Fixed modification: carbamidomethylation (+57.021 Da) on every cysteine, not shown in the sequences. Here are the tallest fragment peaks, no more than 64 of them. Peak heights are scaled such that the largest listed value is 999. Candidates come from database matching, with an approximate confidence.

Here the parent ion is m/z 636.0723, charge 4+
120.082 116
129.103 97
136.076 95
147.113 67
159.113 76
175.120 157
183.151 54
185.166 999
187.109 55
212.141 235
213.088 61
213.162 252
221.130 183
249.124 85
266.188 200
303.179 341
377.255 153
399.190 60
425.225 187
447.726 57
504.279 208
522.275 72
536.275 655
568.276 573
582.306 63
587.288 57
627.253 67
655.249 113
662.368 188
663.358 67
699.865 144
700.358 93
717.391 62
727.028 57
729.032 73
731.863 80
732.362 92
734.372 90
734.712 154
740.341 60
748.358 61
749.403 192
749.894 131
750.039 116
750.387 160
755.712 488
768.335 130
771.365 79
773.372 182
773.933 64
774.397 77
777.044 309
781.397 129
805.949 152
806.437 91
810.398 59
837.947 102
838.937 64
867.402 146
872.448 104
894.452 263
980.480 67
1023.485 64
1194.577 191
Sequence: LVSGGSDNHLVLVDLRPM[Oxidation]GM[Oxidation]DGAR, fairly high, 90%
Modifications: oxidation on M18 and oxidation on M20
Chemical formula: C105H177N33O36S2
Precursor mass error: +4.9 ppm
Backbone bonds with an ion: 8 of 23
Assignments:
175.12  y_1
185.17  a_2
213.16  b_2
303.18  y_3
536.28  y_10-CH4SO 2+
568.28  y_10 2+
699.87  y_13-CH4SO 2+
729.03  y_20 3+
731.86  y_13 2+
732.36  y_13 2+ M+1
749.40  y_14-CH4SO 2+
777.04  y_22 3+
781.40  y_14 2+
837.95  y_15 2+
867.40  b_9
980.48  b_10

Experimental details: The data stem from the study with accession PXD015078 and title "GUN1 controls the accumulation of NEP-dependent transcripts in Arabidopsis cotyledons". organism=Arabidopsis thaliana. Sample details: strain: Col-0; genotype: wild type; material: seedlings (cotyledons); treatment: lincomycin; time: 6 days after sowing; extract: soluble protein fraction. The digesting enzyme was trypsin. Acquired on Q Exactive.